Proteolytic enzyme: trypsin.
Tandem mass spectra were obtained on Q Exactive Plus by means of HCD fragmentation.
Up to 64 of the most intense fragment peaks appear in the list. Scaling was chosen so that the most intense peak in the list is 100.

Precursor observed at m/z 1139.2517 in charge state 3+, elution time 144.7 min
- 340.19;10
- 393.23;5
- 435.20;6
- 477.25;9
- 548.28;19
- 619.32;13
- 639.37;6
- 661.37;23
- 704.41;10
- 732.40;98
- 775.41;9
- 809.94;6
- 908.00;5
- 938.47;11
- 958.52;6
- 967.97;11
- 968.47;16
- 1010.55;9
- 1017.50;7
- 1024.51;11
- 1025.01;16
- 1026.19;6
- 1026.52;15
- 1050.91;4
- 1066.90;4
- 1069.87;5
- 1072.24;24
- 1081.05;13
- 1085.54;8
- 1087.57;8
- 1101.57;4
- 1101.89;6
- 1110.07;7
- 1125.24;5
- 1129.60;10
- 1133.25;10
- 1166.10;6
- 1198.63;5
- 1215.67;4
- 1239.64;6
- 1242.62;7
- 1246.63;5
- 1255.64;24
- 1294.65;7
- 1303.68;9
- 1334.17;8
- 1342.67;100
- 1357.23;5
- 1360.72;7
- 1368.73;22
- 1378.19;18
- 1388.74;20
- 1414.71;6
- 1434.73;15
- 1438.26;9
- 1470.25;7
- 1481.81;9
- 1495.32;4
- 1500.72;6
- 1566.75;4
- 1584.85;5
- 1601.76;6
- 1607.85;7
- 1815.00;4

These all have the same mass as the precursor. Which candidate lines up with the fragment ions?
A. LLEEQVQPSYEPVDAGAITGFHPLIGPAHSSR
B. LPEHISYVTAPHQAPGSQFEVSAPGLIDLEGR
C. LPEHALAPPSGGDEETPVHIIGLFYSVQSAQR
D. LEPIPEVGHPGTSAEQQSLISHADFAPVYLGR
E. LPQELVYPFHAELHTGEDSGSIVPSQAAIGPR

Best fit: C
Compare the matched b and y ions: 1 for A, 3 for B, 28 for C, 2 for D and 1 for E.

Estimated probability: 99%
Peak labels: 340.19 -> b3; 393.23 -> int. HALA; 435.20 -> int. PEHA; 477.25 -> b4; 548.28 -> b5; 619.32 -> y11-H2O^2; 661.37 -> b6; 704.41 -> a7; 732.40 -> b7; 775.41 -> y7; 809.94 -> y14^2; 908.00 -> y16^2; 938.47 -> y8; 958.52 -> y17^2; 967.97 -> b19^2; 968.47 -> b19^2+i; 1024.51 -> b20^2; 1025.01 -> b20^2+i; 1026.19 -> y29^3; 1026.52 -> y29^3+i; 1081.05 -> b21^2; 1085.54 -> y9; 1087.57 -> y19^2; 1133.25 -> precursor-H2O^3; 1166.10 -> b23^2; 1198.63 -> y10; 1239.64 -> b24^2; 1242.62 -> b13; 1255.64 -> y11; 1342.67 -> y25^2; 1368.73 -> y12; 1378.19 -> y26^2; 1434.73 -> y27^2; 1470.25 -> y28^2; 1481.81 -> y13; 1601.76 -> b16; 1815.00 -> y16